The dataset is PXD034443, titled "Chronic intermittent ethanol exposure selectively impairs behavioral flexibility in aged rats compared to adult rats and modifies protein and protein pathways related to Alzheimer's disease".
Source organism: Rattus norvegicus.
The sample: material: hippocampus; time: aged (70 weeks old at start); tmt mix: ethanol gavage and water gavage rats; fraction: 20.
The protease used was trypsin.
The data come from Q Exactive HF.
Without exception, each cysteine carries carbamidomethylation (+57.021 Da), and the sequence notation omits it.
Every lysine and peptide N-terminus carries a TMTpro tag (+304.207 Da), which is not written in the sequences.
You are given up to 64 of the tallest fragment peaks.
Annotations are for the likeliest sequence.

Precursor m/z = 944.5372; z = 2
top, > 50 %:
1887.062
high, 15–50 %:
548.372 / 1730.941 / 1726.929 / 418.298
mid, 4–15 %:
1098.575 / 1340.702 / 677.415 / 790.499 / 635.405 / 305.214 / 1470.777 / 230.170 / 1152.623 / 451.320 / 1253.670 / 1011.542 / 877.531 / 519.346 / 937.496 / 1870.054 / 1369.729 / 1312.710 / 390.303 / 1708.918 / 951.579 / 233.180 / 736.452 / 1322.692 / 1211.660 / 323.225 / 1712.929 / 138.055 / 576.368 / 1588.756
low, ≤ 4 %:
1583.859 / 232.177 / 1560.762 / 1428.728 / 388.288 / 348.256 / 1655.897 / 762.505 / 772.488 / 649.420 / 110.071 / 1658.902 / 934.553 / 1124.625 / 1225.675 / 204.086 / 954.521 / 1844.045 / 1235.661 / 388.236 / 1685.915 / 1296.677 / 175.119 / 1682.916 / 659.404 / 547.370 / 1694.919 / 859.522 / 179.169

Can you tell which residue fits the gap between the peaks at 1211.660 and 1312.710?
It works out to 101.050, which fits threonine (T) (residue mass 101.048).

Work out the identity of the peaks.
{"305.214": "intact tag", "390.303": "a1+", "418.298": "b1+", "451.320": "y1+", "519.346": "b2+", "548.372": "y2+", "576.368": "b3+", "635.405": "y3+", "649.420": "a4+", "659.404": "b4-H2O+", "677.415": "b4+", "736.452": "y4+", "762.505": "a5+", "772.488": "b5-H2O+", "790.499": "b5+", "859.522": "b6-H2O+", "877.531": "b6+", "934.553": "b7+", "937.496": "y5-NH3+", "954.521": "y5+", "1011.542": "y6+", "1098.575": "y7+", "1124.625": "a8+", "1152.623": "b8+", "1211.660": "y8+", "1225.675": "a9+", "1235.661": "b9-H2O+", "1253.670": "b9+", "1312.710": "y9+", "1322.692": "b10-H2O+", "1340.702": "b10+", "1369.729": "y10+", "1470.777": "y11+"}

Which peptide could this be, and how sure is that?
LTGTLSGW(+31.99)TSPK
Confidence in the match: fairly high, 90%

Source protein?
Aconitate hydratase, mitochondrial (Aco2, Q9ER34), residues 234 to 245.

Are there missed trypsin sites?
There are none.

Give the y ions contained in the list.
y1, y2, y3, y4, y5, y6, y7, y8, y9, y10 and y11.